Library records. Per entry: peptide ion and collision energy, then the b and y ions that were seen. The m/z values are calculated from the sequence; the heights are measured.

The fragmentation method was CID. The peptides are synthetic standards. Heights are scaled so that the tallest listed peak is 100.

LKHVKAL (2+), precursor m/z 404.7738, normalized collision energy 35
* m/z: 132.102 int: 2 label: y1
* m/z: 203.139 int: 4 label: y2
* m/z: 242.186 int: 44 label: b2
* m/z: 284.184 int: 18 label: y5++
* m/z: 303.708 int: 4 label: b5++
* m/z: 331.234 int: 12 label: y3
* m/z: 339.227 int: 13 label: b6++
* m/z: 348.232 int: 12 label: y6++
* m/z: 379.245 int: 5 label: b3
* m/z: 430.302 int: 14 label: y4
* m/z: 478.314 int: 6 label: b4
* m/z: 567.361 int: 100 label: y5
* m/z: 606.409 int: 6 label: b5
* m/z: 677.446 int: 3 label: b6
* m/z: 695.456 int: 3 label: y6

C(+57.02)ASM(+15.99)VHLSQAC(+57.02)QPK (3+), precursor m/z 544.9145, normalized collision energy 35
* m/z: 186.616 int: 4 label: y3++
* m/z: 232.075 int: 10 label: b2
* m/z: 244.166 int: 5 label: y2
* m/z: 302.150 int: 2 label: y5++
* m/z: 319.107 int: 2 label: b3
* m/z: 351.639 int: 8 label: b6++
* m/z: 366.179 int: 2 label: y6++
* m/z: 372.224 int: 1 label: y3
* m/z: 408.181 int: 7 label: b7++
* m/z: 409.695 int: 1 label: y7++
* m/z: 451.697 int: 7 label: b8++
* m/z: 466.142 int: 7 label: b4
* m/z: 515.726 int: 4 label: b9++
* m/z: 532.255 int: 7 label: y4
* m/z: 534.766 int: 13 label: y9++
* m/z: 584.301 int: 12 label: y10++
* m/z: 603.292 int: 11 label: y5
* m/z: 657.818 int: 8 label: y11++
* m/z: 695.289 int: 2 label: b12++
* m/z: 701.334 int: 100 label: y12++
* m/z: 702.270 int: 49 label: b6
* m/z: 731.350 int: 10 label: y6
* m/z: 736.853 int: 13 label: y13++
* m/z: 818.383 int: 16 label: y7
* m/z: 931.467 int: 6 label: y8

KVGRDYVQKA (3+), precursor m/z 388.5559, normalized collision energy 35
* m/z: 218.150 int: 2 label: y2
* m/z: 278.664 int: 4 label: b5++
* m/z: 346.208 int: 2 label: y3
* m/z: 409.730 int: 13 label: b7++
* m/z: 440.238 int: 2 label: y7++
* m/z: 445.277 int: 2 label: y4
* m/z: 468.749 int: 27 label: y8++
* m/z: 473.759 int: 15 label: b8++
* m/z: 518.283 int: 100 label: y9++
* m/z: 537.806 int: 15 label: b9++
* m/z: 608.340 int: 5 label: y5
* m/z: 719.383 int: 2 label: b6
* m/z: 818.452 int: 4 label: b7

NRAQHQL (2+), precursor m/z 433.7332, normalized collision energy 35
* m/z: 260.160 int: 6 label: y2
* m/z: 271.151 int: 2 label: b2
* m/z: 304.157 int: 6 label: b5++
* m/z: 342.188 int: 1 label: b3
* m/z: 368.186 int: 100 label: b6++
* m/z: 397.219 int: 8 label: y3
* m/z: 470.247 int: 11 label: b4
* m/z: 596.315 int: 2 label: y5
* m/z: 607.306 int: 36 label: b5

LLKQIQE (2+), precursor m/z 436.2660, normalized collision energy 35
* m/z: 148.060 int: 16 label: y1
* m/z: 227.175 int: 30 label: b2
* m/z: 242.168 int: 3 label: b4++
* m/z: 276.119 int: 12 label: y2
* m/z: 298.710 int: 2 label: b5++
* m/z: 323.182 int: 3 label: y5++
* m/z: 355.270 int: 3 label: b3
* m/z: 362.739 int: 28 label: b6++
* m/z: 379.724 int: 4 label: y6++
* m/z: 389.203 int: 4 label: y3
* m/z: 483.329 int: 5 label: b4
* m/z: 517.262 int: 7 label: y4
* m/z: 596.413 int: 25 label: b5
* m/z: 645.357 int: 100 label: y5
* m/z: 724.472 int: 40 label: b6
* m/z: 758.441 int: 9 label: y6

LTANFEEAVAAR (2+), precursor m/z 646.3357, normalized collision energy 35
* m/z: 215.139 int: 12 label: b2
* m/z: 246.156 int: 15 label: y2
* m/z: 286.176 int: 1 label: b3
* m/z: 317.193 int: 59 label: y3
* m/z: 373.196 int: 4 label: y7++
* m/z: 400.219 int: 13 label: b4
* m/z: 416.262 int: 34 label: y4
* m/z: 446.730 int: 5 label: y8++
* m/z: 487.299 int: 36 label: y5
* m/z: 503.751 int: 11 label: y9++
* m/z: 539.270 int: 25 label: y10++
* m/z: 547.287 int: 27 label: b5
* m/z: 589.794 int: 40 label: y11++
* m/z: 616.341 int: 62 label: y6
* m/z: 676.330 int: 8 label: b6
* m/z: 745.384 int: 100 label: y7
* m/z: 805.373 int: 12 label: b7
* m/z: 876.410 int: 11 label: b8
* m/z: 892.452 int: 60 label: y8
* m/z: 975.478 int: 24 label: b9
* m/z: 1006.495 int: 40 label: y9
* m/z: 1046.515 int: 12 label: b10
* m/z: 1077.532 int: 61 label: y10
* m/z: 1117.552 int: 5 label: b11
* m/z: 1178.580 int: 5 label: y11

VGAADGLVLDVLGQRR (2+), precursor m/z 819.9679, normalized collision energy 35
* m/z: 414.198 int: 1 label: b5
* m/z: 516.300 int: 2 label: y4
* m/z: 528.320 int: 1 label: y9++
* m/z: 584.304 int: 4 label: b7
* m/z: 584.862 int: 1 label: y10++
* m/z: 613.372 int: 100 label: y11++
* m/z: 629.384 int: 2 label: y5
* m/z: 670.886 int: 2 label: y12++
* m/z: 683.372 int: 4 label: b8
* m/z: 706.404 int: 2 label: y13++
* m/z: 728.453 int: 45 label: y6
* m/z: 741.923 int: 2 label: y14++
* m/z: 770.434 int: 2 label: y15++
* m/z: 796.456 int: 3 label: b9
* m/z: 843.480 int: 2 label: y7
* m/z: 911.483 int: 16 label: b10
* m/z: 956.564 int: 2 label: y8
* m/z: 1464.817 int: 3 label: b15
* m/z: 1482.839 int: 2 label: y14

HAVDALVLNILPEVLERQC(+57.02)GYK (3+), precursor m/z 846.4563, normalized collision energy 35
* m/z: 308.172 int: 2 label: b3
* m/z: 353.698 int: 1 label: b7++
* m/z: 367.198 int: 2 label: y3
* m/z: 406.198 int: 4 label: y6++
* m/z: 410.240 int: 2 label: b8++
* m/z: 423.199 int: 4 label: b4
* m/z: 467.261 int: 2 label: b9++
* m/z: 494.236 int: 6 label: b5
* m/z: 523.803 int: 3 label: b10++
* m/z: 527.228 int: 3 label: y4
* m/z: 576.795 int: 6 label: y9++
* m/z: 580.345 int: 1 label: b11++
* m/z: 607.320 int: 10 label: b6
* m/z: 628.872 int: 3 label: b12++
* m/z: 641.316 int: 3 label: y10++
* m/z: 655.287 int: 2 label: y5
* m/z: 689.843 int: 8 label: y11++
* m/z: 693.393 int: 1 label: b13++
* m/z: 706.388 int: 12 label: b7
* m/z: 742.927 int: 3 label: b14++
* m/z: 746.385 int: 9 label: y12++
* m/z: 799.469 int: 4 label: b15++
* m/z: 802.927 int: 9 label: y13++
* m/z: 811.388 int: 11 label: y6
* m/z: 819.472 int: 18 label: b8
* m/z: 859.948 int: 13 label: y14++
* m/z: 916.490 int: 29 label: y15++
* m/z: 933.515 int: 7 label: b9
* m/z: 940.431 int: 2 label: y7
* m/z: 942.041 int: 3 label: b17++
* m/z: 966.025 int: 27 label: y16++
* m/z: 1006.070 int: 1 label: b18++
* m/z: 1022.567 int: 21 label: y17++
* m/z: 1046.599 int: 8 label: b10
* m/z: 1053.515 int: 2 label: y8
* m/z: 1058.085 int: 32 label: y18++
* m/z: 1086.086 int: 2 label: b19++
* m/z: 1114.596 int: 2 label: b20++
* m/z: 1115.599 int: 60 label: y19++
* m/z: 1152.583 int: 2 label: y9
* m/z: 1159.683 int: 7 label: b11
* m/z: 1165.133 int: 100 label: y20++
* m/z: 1196.128 int: 4 label: b21++
* m/z: 1200.651 int: 29 label: y21++
* m/z: 1281.626 int: 1 label: y10
* m/z: 1378.678 int: 12 label: y11
* m/z: 1491.762 int: 3 label: y12

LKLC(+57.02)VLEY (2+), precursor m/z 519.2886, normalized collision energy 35
* m/z: 182.081 int: 44 label: y1
* m/z: 242.186 int: 19 label: b2
* m/z: 311.124 int: 14 label: y2
* m/z: 355.270 int: 5 label: b3
* m/z: 364.230 int: 1 label: b6++
* m/z: 424.208 int: 20 label: y3
* m/z: 428.752 int: 23 label: b7++
* m/z: 614.369 int: 29 label: b5
* m/z: 683.307 int: 7 label: y5
* m/z: 727.453 int: 52 label: b6
* m/z: 796.391 int: 33 label: y6
* m/z: 856.496 int: 100 label: b7
* m/z: 924.486 int: 2 label: y7

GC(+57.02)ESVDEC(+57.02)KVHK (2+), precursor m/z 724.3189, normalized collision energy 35
* m/z: 218.059 int: 8 label: b2
* m/z: 284.172 int: 18 label: y2
* m/z: 347.102 int: 10 label: b3
* m/z: 383.240 int: 12 label: y3
* m/z: 434.134 int: 8 label: b4
* m/z: 511.335 int: 8 label: y4
* m/z: 533.202 int: 10 label: b5
* m/z: 551.271 int: 30 label: y9++
* m/z: 615.793 int: 20 label: y10++
* m/z: 648.229 int: 18 label: b6
* m/z: 651.266 int: 100 label: b11++
* m/z: 671.366 int: 30 label: y5
* m/z: 695.808 int: 8 label: y11++
* m/z: 777.272 int: 5 label: b7
* m/z: 800.408 int: 55 label: y6
* m/z: 915.435 int: 77 label: y7
* m/z: 937.303 int: 5 label: b8
* m/z: 1014.504 int: 22 label: y8
* m/z: 1065.398 int: 12 label: b9
* m/z: 1101.536 int: 30 label: y9
* m/z: 1164.466 int: 58 label: b10
* m/z: 1230.578 int: 12 label: y10
* m/z: 1301.525 int: 20 label: b11

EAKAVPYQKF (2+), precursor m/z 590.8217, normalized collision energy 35
* m/z: 294.181 int: 12 label: y2
* m/z: 329.182 int: 3 label: b3
* m/z: 380.205 int: 2 label: b7++
* m/z: 400.219 int: 8 label: b4
* m/z: 422.240 int: 3 label: y3
* m/z: 444.235 int: 1 label: b8++
* m/z: 490.782 int: 20 label: y8++
* m/z: 499.287 int: 45 label: b5
* m/z: 508.282 int: 11 label: b9++
* m/z: 526.300 int: 23 label: y9++
* m/z: 682.356 int: 100 label: y5
* m/z: 759.404 int: 3 label: b7
* m/z: 781.424 int: 17 label: y6
* m/z: 852.461 int: 18 label: y7
* m/z: 887.462 int: 17 label: b8
* m/z: 980.556 int: 2 label: y8
* m/z: 1015.557 int: 5 label: b9

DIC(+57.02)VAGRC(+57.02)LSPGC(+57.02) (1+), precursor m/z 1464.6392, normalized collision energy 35
* m/z: 772.377 int: 6 label: b7
* m/z: 849.371 int: 1 label: y7
* m/z: 906.392 int: 2 label: y8
* m/z: 932.408 int: 3 label: b8
* m/z: 977.429 int: 3 label: y9
* m/z: 1045.492 int: 3 label: b9
* m/z: 1076.498 int: 3 label: y10
* m/z: 1132.524 int: 7 label: b10
* m/z: 1236.528 int: 3 label: y11
* m/z: 1286.598 int: 9 label: b12
* m/z: 1349.612 int: 100 label: y12

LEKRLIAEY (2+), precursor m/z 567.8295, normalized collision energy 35
* m/z: 182.081 int: 13 label: y1
* m/z: 243.134 int: 11 label: b2
* m/z: 311.124 int: 8 label: y2
* m/z: 371.229 int: 3 label: b3
* m/z: 377.253 int: 9 label: b6++
* m/z: 382.161 int: 5 label: y3
* m/z: 382.719 int: 2 label: y6++
* m/z: 412.771 int: 8 label: b7++
* m/z: 446.766 int: 100 label: y7++
* m/z: 477.293 int: 89 label: b8++
* m/z: 495.245 int: 2 label: y4
* m/z: 511.287 int: 29 label: y8++
* m/z: 527.330 int: 14 label: b4
* m/z: 640.414 int: 9 label: b5
* m/z: 753.498 int: 56 label: b6
* m/z: 764.430 int: 7 label: y6
* m/z: 824.535 int: 39 label: b7
* m/z: 892.525 int: 15 label: y7
* m/z: 953.578 int: 16 label: b8
* m/z: 1021.568 int: 2 label: y8